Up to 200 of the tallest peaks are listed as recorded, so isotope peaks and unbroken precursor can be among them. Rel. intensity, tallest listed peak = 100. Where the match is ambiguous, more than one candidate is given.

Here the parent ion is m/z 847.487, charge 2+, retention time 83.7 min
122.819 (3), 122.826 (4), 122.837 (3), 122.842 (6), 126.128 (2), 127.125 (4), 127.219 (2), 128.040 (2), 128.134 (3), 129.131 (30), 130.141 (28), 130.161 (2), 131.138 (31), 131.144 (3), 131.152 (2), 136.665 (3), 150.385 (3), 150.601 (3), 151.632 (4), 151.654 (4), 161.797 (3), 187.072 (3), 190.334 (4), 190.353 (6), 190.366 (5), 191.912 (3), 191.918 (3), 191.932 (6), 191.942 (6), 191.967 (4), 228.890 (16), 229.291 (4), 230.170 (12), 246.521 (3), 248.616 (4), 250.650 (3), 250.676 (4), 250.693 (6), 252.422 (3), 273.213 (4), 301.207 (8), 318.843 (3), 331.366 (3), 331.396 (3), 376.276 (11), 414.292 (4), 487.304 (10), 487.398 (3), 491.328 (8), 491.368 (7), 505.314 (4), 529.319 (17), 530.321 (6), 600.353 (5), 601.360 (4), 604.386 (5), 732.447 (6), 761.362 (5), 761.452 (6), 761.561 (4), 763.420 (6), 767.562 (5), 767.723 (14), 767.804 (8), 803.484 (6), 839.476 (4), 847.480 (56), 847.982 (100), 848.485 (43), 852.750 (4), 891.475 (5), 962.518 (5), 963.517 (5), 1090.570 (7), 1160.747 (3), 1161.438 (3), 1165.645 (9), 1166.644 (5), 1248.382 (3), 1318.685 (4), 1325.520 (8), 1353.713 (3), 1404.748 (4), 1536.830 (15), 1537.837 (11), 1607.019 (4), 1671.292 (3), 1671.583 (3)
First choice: [TMT6plex]-ALDAYQAQVEK[TMT6plex]
ID confidence: 90%
PTMs: a TMT 6/10/11-plex tag on the N-terminus and a TMT 6/10/11-plex tag on K11; Explained intensity: 63%; Bond coverage: 10 of 10; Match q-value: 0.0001; Residues the ladder does not order: none
Annotation:
reporter ion: 126.128
reporter ion: 127.125
reporter ion: 128.134
reporter ion: 129.131
reporter ion: 130.141
reporter ion: 131.138
reporter ion: 131.144
tag ion: 230.170
a1: 273.213
b1: 301.207
y1: 376.276
b2: 414.292
y2-H2O: 487.304
y2: 505.314
b3: 529.319
b3 M+1: 530.321
b4: 600.353
b4 M+1: 601.360
y3: 604.386
y4: 732.447
b5: 763.420
y5: 803.484
precursor++: 847.480
precursor++ M+1: 847.982
precursor++ M+2: 848.485
b6: 891.475
b7: 962.518
b7 M+1: 963.517
b8: 1090.570
y8: 1165.645
y8 M+1: 1166.644
b10: 1318.685

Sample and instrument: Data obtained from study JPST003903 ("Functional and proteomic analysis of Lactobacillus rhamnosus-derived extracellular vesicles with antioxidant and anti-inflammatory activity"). The origin of the sample is Lacticaseibacillus rhamnosus. Recorded for this sample: strain: BS-Pro-8 (KCTC 15876BP); material: bacterial vesicles (extracellular vesicles and cell-derived vesicles, pooled); method: TMT 6-plex, nano-LC C18, Orbitrap Exploris 480; tmt channels: extracellular vesicles and cell-derived vesicles. The protease used was trypsin. Ions fragmented via HCD.